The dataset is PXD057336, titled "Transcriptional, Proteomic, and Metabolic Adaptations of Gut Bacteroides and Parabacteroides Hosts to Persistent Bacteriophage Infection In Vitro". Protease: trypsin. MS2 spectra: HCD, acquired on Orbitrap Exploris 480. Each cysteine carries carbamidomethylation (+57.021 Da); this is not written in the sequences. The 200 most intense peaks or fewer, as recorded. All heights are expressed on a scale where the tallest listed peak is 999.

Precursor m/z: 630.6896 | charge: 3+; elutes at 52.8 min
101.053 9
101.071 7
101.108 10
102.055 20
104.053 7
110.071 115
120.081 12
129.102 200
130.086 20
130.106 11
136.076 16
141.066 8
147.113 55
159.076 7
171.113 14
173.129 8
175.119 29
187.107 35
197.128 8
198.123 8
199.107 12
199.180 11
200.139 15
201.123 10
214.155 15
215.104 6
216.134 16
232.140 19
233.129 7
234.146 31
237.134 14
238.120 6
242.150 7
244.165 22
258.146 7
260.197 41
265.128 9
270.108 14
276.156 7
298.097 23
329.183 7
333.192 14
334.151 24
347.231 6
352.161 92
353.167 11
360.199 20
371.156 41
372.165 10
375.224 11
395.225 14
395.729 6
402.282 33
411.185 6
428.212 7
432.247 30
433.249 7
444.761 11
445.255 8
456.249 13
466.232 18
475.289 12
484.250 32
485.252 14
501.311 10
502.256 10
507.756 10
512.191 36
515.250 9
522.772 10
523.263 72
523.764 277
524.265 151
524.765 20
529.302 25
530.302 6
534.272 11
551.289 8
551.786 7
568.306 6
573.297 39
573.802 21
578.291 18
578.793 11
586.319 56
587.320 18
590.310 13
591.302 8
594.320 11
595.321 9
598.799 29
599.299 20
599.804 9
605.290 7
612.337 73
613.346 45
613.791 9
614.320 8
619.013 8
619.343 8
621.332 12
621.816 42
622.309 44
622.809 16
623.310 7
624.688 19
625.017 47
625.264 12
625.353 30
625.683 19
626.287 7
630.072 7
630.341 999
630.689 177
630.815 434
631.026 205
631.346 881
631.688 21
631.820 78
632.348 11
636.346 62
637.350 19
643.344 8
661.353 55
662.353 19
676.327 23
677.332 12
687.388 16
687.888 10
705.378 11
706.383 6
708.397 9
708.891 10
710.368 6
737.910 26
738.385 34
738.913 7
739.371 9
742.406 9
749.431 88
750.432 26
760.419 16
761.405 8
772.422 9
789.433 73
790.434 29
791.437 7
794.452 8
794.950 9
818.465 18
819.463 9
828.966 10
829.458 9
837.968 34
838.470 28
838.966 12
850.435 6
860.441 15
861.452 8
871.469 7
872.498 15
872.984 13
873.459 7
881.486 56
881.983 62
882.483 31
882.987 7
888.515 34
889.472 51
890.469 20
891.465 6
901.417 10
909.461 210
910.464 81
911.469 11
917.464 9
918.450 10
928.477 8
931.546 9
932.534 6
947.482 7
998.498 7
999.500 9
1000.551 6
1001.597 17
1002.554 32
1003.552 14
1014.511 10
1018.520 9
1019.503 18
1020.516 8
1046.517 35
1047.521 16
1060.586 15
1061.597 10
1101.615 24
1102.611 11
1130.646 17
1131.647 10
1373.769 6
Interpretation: KSSLTGSVEIVKADQLSK (near certain)
Modified residues: none | Mass error: +0.0 ppm | Matched intensity: 24% | Bond coverage: 15 of 17 | Neutral mass: 1889.047 Da | Order not shown by the fragments: G6-S7, K12-A13
Annotated peaks: 631.026 [precursor(3+) M+1], 129.102 [y1-H2O], 630.689 [precursor(3+)], 881.983 [y17(2+) M+1], 881.486 [y17(2+)], 147.113 [y1], 661.353 [b7], 889.472 [b9], 625.017 [precursor-NH3(3+)], 573.297 [y5-NH3], 888.515 [y8], 837.968 [y16(2+)], 1002.554 [b10], 882.483 [y17(2+) M+2], 234.146 [y2], 625.353 [precursor-NH3(3+) M+1], 838.470 [y16(2+) M+1], 737.910 [y14(2+)], 1101.615 [b11], 102.055 [imm(E)], 890.469 [b9 M+1], 130.086 [y1-NH3], 662.353 [b7 M+1], 625.683 [precursor-NH3(3+) M+2], 624.688 [precursor-H2O(3+)], 1001.597 [y9], 1130.646 [y10], 216.134 [b2], 760.419 [b8], 687.388 [y13(2+)], 1003.552 [b10 M+1], 395.225 [y7(2+)], 872.984 [y17-NH3(2+)], 590.310 [y5], 199.107 [b2-NH3], 475.289 [y4], 838.966 [y16(2+) M+2], 1102.611 [b11 M+1], 130.106 [y1-H2O M+1], 444.761 [y8(2+)], 828.966 [b16(2+)], 687.888 [y13(2+) M+1], 1131.647 [y10 M+1], 101.108 [a1], 501.311 [y9(2+)], 742.406 [b8-H2O], 772.422 [b15(2+)], 708.397 [b14(2+)], 794.950 [y15(2+) M+1], 198.123 [b2-H2O], 794.452 [y15(2+)], 643.344 [b7-H2O], 101.071 [imm(Q)], 329.183 [QLS internal], 882.987 [y17(2+) M+3], 428.212 [ADQL internal], 395.729 [y7(2+) M+1], 1373.769 [y13], 347.231 [y3], 891.465 [b9 M+2]
Another precursor seems to contribute: DVHCLLYQGR, 2+, precursor 630.81. Ions: 175.119 [y1], 215.104 [b2], 232.140 [y2], 352.161 [b3], 360.199 [y3], 512.191 [b4], 523.263 [y4], 636.346 [y5], 749.431 [y6], 909.461 [y7], 1046.517 [y8]